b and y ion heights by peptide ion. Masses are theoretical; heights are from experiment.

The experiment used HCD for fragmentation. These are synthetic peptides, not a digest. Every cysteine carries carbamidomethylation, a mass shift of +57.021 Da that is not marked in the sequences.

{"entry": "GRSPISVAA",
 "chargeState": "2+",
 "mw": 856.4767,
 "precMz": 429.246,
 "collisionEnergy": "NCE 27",
 "mzs": [161.092, 214.130, 260.160, 299.669, 301.162, 347.193, 349.203, 384.722, 511.299, 598.331, 697.399, 768.436],
 "intensities": [50, 1, 2, 7, 1, 1, 11, 4, 12, 52, 100, 15],
 "annotation": ["y2", "b2", "y3", "b6²⁺", "b3", "y4", "b7²⁺", "b8²⁺", "b5", "b6", "b7", "b8"]}

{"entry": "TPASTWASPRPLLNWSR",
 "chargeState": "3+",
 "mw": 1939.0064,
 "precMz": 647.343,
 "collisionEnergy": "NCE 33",
 "mzs": [175.119, 199.108, 262.151, 270.145, 357.177, 569.828, 613.344, 648.862, 675.357, 741.902, 792.426, 835.942, 871.460, 885.494, 919.987],
 "intensities": [7, 14, 1, 8, 4, 7, 12, 28, 1, 36, 31, 82, 100, 7, 18],
 "annotation": ["y1", "b2", "y2", "b3", "b4", "y9²⁺", "y10²⁺", "y11²⁺", "y5", "y12²⁺", "y13²⁺", "y14²⁺", "y15²⁺", "y7", "y16²⁺"]}

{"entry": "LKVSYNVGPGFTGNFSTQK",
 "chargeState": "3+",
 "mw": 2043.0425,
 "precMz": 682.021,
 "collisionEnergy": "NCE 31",
 "mzs": [147.113, 242.186, 275.171, 341.255, 353.200, 376.219, 402.734, 428.287, 431.245, 441.719, 463.251, 479.771, 508.282, 515.254, 591.350, 592.291, 610.320, 620.801, 632.340, 660.851, 670.336, 705.393, 724.362, 727.357, 781.384, 791.407, 804.461, 861.483, 882.432, 885.446, 1015.557, 1029.500, 1086.521, 1162.625, 1183.574, 1240.596],
 "intensities": [21, 22, 13, 13, 7, 24, 4, 8, 5, 10, 39, 2, 3, 4, 8, 80, 29, 26, 2, 2, 9, 38, 24, 2, 100, 2, 24, 39, 99, 3, 17, 23, 35, 5, 33, 18],
 "annotation": ["y1", "b2", "y2", "b3", "b6²⁺", "y3", "b7²⁺", "b4", "b8²⁺", "y8²⁺", "y4", "b9²⁺", "b10²⁺", "y9²⁺", "b5", "y11²⁺", "y5", "y12²⁺", "b12²⁺", "b13²⁺", "y13²⁺", "b6", "y6", "y14²⁺", "y7", "b15²⁺", "b7", "b8", "y8", "b17²⁺", "b10", "y9", "y10", "b11", "y11", "y12"]}

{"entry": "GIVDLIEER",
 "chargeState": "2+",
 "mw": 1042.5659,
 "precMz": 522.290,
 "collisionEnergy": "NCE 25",
 "mzs": [171.113, 175.119, 270.181, 304.162, 330.190, 385.208, 387.703, 433.204, 437.237, 493.779, 498.292, 546.288, 611.376, 659.372, 740.419, 774.399, 869.461, 873.468],
 "intensities": [62, 4, 25, 12, 4, 16, 1, 41, 44, 1, 19, 62, 5, 37, 1, 100, 1, 77],
 "annotation": ["b2", "y1", "b3", "y2", "y5²⁺", "b4", "y6²⁺", "y3", "y7²⁺", "y8²⁺", "b5", "y4", "b6", "y5", "b7", "y6", "b8", "y7"]}

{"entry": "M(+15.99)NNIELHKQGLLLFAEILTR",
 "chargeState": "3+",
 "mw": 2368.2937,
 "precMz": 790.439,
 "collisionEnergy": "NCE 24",
 "mzs": [175.119, 262.086, 276.167, 376.129, 389.251, 489.213, 502.335, 562.779, 631.377, 647.832, 702.414, 704.374, 760.916, 819.988, 834.451, 849.483, 869.969, 876.530, 934.490, 941.051, 962.567, 996.493, 1054.615, 1075.651, 1245.757],
 "intensities": [9, 25, 10, 20, 10, 34, 14, 12, 28, 45, 55, 78, 77, 25, 36, 100, 16, 14, 26, 34, 66, 14, 19, 37, 15],
 "annotation": ["y1", "b2", "y2", "b3", "y3", "b4", "y4", "b9²⁺", "y5", "b11²⁺", "y6", "b12²⁺", "b13²⁺", "y14²⁺", "b14²⁺", "y7", "b15²⁺", "y15²⁺", "b16²⁺", "y16²⁺", "y8", "b8", "y18²⁺", "y9", "y11"]}

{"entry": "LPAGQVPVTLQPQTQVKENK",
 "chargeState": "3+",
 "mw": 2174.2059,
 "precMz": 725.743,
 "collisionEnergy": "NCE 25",
 "mzs": [147.113, 211.144, 261.156, 282.181, 339.203, 390.198, 467.261, 518.293, 536.293, 566.330, 617.362, 745.420, 762.451, 805.449, 846.468, 854.983, 863.499, 947.523, 976.583, 983.042, 1031.568, 1071.579, 1104.641, 1199.638],
 "intensities": [8, 18, 11, 6, 4, 5, 7, 10, 100, 45, 6, 9, 25, 79, 22, 19, 32, 20, 19, 32, 5, 98, 30, 6],
 "annotation": ["y1", "b2", "y2", "b3", "b4", "y3", "b5", "y4", "y9²⁺", "b6", "y5", "y6", "b8", "y14²⁺", "y7", "y15²⁺", "b9", "y17²⁺", "b10", "y18²⁺", "y19²⁺", "y9", "b11", "y10"]}

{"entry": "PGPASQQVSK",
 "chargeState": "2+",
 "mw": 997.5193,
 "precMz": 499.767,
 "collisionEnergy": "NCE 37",
 "mzs": [147.113, 155.081, 234.145, 252.134, 295.169, 323.171, 333.213, 422.730, 451.241, 538.262, 666.321, 676.362, 747.400, 844.452, 901.474],
 "intensities": [31, 76, 51, 18, 10, 19, 15, 79, 17, 9, 17, 75, 62, 54, 100],
 "annotation": ["y1", "b2", "y2", "b3", "y5²⁺", "b4", "y3", "y8²⁺", "y9²⁺", "b6", "b7", "y6", "y7", "y8", "y9"]}

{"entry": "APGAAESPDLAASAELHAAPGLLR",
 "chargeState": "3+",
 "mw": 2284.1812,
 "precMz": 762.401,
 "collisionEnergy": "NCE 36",
 "mzs": [169.097, 175.119, 226.119, 288.203, 297.156, 368.193, 401.287, 417.751, 458.309, 474.293, 497.235, 538.814, 555.361, 574.333, 584.267, 617.849, 626.398, 653.367, 688.886, 697.436, 745.428, 794.884, 796.347, 802.941, 830.402, 834.494, 851.468, 894.984, 909.431, 947.578, 959.505, 980.468, 995.024, 1030.542, 1051.505, 1059.053, 1076.621, 1147.658, 1234.690, 1305.727, 1338.617, 1376.765, 1489.849, 1604.875, 1701.928, 1788.960],
 "intensities": [20, 21, 100, 4, 58, 14, 1, 24, 4, 5, 9, 2, 75, 3, 7, 7, 57, 8, 11, 91, 9, 2, 10, 4, 1, 77, 21, 7, 12, 33, 2, 6, 1, 1, 2, 2, 24, 22, 37, 37, 1, 25, 5, 3, 6, 1],
 "annotation": ["b2", "y1", "b3", "y2", "b4", "b5", "y3", "y8²⁺", "y4", "y9²⁺", "b6", "y10²⁺", "y5", "y11²⁺", "b7", "y12²⁺", "y6", "y13²⁺", "y14²⁺", "y7", "y15²⁺", "b17²⁺", "b9", "y16²⁺", "b18²⁺", "y8", "y17²⁺", "y18²⁺", "b10", "y9", "y19²⁺", "b11", "y20²⁺", "y21²⁺", "b12", "y22²⁺", "y10", "y11", "y12", "y13", "b15", "y14", "y15", "y16", "y17", "y18"]}

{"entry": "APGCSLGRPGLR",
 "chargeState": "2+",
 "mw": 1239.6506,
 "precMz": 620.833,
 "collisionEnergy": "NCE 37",
 "mzs": [169.097, 175.119, 226.119, 384.746, 386.149, 428.262, 442.277, 536.788, 585.314, 598.378, 799.388, 1066.546, 1072.568],
 "intensities": [26, 100, 22, 6, 8, 8, 80, 15, 96, 5, 18, 19, 7],
 "annotation": ["b2", "y1", "b3", "y7²⁺", "b4", "y8²⁺", "y4", "y10²⁺", "y11²⁺", "y5", "b8", "b11", "y10"]}

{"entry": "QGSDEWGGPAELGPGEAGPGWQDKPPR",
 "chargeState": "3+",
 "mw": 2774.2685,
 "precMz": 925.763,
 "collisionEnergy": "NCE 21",
 "mzs": [175.119, 186.087, 249.163, 272.172, 273.119, 369.224, 370.706, 388.146, 463.746, 497.319, 517.189, 540.783, 569.294, 604.812, 612.346, 703.268, 746.371, 760.290, 774.881, 817.311, 831.423, 895.945, 931.463, 979.990, 985.401, 1008.500, 1037.011, 1080.558, 1114.444, 1130.051, 1137.580, 1194.572, 1208.617, 1227.528, 1252.085, 1284.549, 1295.601, 1324.112, 1491.734, 1567.666, 1638.703],
 "intensities": [1, 4, 1, 1, 2, 8, 2, 5, 1, 7, 10, 6, 8, 7, 1, 10, 14, 4, 31, 3, 22, 12, 2, 34, 1, 38, 100, 2, 3, 34, 2, 7, 1, 4, 5, 2, 4, 2, 1, 1, 1],
 "annotation": ["y1", "b2", "y4²⁺", "y2", "b3", "y3", "y6²⁺", "b4", "y7²⁺", "y4", "b5", "y9²⁺", "y10²⁺", "y11²⁺", "y5", "b6", "y14²⁺", "b7", "y15²⁺", "b8", "y16²⁺", "y17²⁺", "y18²⁺", "y19²⁺", "b10", "y20²⁺", "y21²⁺", "y9", "b11", "y22²⁺", "y10", "y23²⁺", "y11", "b12", "y24²⁺", "b13", "y25²⁺", "y26²⁺", "y14", "b16", "b17"]}

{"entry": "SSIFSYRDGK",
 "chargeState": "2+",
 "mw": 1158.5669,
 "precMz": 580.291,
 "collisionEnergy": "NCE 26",
 "mzs": [147.113, 175.071, 204.134, 288.155, 319.161, 435.224, 436.717, 475.262, 493.259, 536.775, 638.326, 725.358, 841.420, 872.426, 956.447, 985.510, 1013.469],
 "intensities": [5, 11, 40, 23, 5, 6, 30, 4, 43, 14, 19, 68, 4, 100, 40, 13, 4],
 "annotation": ["y1", "b2", "y2", "b3", "y3", "b4", "y7²⁺", "y4", "y8²⁺", "y9²⁺", "y5", "y6", "b7", "y7", "b8", "y8", "b9"]}

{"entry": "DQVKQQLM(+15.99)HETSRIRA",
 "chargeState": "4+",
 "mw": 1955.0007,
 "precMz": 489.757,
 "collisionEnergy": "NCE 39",
 "mzs": [244.093, 246.156, 300.161, 301.690, 323.846, 343.161, 352.214, 359.240, 416.735, 485.265, 538.623, 558.783, 599.315, 615.325, 679.354, 727.373, 743.383, 832.464],
 "intensities": [76, 11, 5, 3, 19, 7, 23, 7, 28, 100, 9, 20, 10, 16, 18, 8, 15, 5],
 "annotation": ["b2", "y2", "b5²⁺", "y5²⁺", "y8³⁺", "b3", "y6²⁺", "y3", "y7²⁺", "y8²⁺", "y13³⁺", "y9²⁺", "b5", "y10²⁺", "y11²⁺", "b6", "y12²⁺", "y7"]}

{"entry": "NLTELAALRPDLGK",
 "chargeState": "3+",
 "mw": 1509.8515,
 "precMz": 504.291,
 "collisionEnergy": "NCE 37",
 "mzs": [147.113, 204.134, 228.134, 317.218, 470.782, 527.324, 529.298, 591.846, 642.370, 685.399, 798.483, 869.520, 940.557, 1053.641],
 "intensities": [95, 56, 28, 54, 41, 47, 31, 27, 19, 20, 38, 55, 100, 36],
 "annotation": ["y1", "y2", "b2", "y3", "y9²⁺", "y10²⁺", "y5", "y11²⁺", "y12²⁺", "y6", "y7", "y8", "y9", "y10"]}

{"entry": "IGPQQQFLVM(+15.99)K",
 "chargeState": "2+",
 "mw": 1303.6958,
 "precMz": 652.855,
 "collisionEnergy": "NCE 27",
 "mzs": [147.113, 171.113, 268.166, 294.148, 393.217, 396.224, 506.301, 519.276, 524.283, 567.802, 596.313, 781.428, 799.410, 909.486, 912.494, 1011.562, 1134.598, 1158.598, 1191.619],
 "intensities": [19, 10, 4, 22, 13, 5, 10, 2, 7, 100, 46, 12, 8, 11, 9, 4, 4, 3, 3],
 "annotation": ["y1", "b2", "b3", "y2", "y3", "b4", "y4", "y8²⁺", "b5", "y9²⁺", "y10²⁺", "y6", "b7", "y7", "b8", "b9", "y9", "b10", "y10"]}